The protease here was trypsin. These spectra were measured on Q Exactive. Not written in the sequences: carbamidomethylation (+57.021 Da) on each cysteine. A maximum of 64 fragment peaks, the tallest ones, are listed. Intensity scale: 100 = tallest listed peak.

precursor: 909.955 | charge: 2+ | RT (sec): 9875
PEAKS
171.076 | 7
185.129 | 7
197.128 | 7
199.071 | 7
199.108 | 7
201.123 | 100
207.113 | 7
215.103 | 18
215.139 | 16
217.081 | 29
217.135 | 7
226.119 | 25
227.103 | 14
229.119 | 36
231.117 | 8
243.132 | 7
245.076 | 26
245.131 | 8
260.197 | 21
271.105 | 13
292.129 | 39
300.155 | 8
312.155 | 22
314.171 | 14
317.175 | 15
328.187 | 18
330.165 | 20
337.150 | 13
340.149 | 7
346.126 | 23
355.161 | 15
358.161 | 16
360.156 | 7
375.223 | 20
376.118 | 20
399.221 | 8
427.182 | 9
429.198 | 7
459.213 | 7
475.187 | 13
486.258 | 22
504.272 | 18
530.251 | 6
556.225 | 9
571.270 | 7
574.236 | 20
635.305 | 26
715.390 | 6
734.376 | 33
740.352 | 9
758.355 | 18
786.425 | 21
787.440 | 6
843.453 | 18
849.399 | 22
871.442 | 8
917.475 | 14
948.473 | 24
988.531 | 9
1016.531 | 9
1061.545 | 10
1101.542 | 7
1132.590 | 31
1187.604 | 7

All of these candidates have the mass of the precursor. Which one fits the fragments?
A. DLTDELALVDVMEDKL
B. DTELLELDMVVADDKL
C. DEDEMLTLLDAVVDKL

Answer: A
The b and y ion matches total 14 for A, 5 for B and 3 for C.

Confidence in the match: 99%
Fragment annotation: 260.197 is y2, 375.223 is y3, 504.272 is y4, 635.305 is y5, 734.376 is y6, 849.399 is y7, 948.473 is y8, 1061.545 is y9, 1132.590 is y10, 229.119 is b2, 330.165 is b3, 574.236 is b5, 758.355 is b7, 871.442 is b8, 486.258 is y4-H2O, 312.155 is b3-H2O, 427.182 is b4-H2O, 556.225 is b5-H2O, 740.352 is b7-H2O, 201.123 is a2, 185.129 is int LA, 197.128 is int LT-H2O, 199.071 is int TD-H2O, 215.103 is int VD, 215.139 is int LT, 217.081 is int TD, 231.117 is int VM, 243.132 is int EL, 245.076 is int DE, 314.171 is int ELA, 328.187 is int LVD, 340.149 is int DEL-H2O, 346.126 is int TDE, 358.161 is int DEL, 360.156 is int VME, 376.118 is int MED, 399.221 is int ALVD, 429.198 is int DELA, 475.187 is int DVME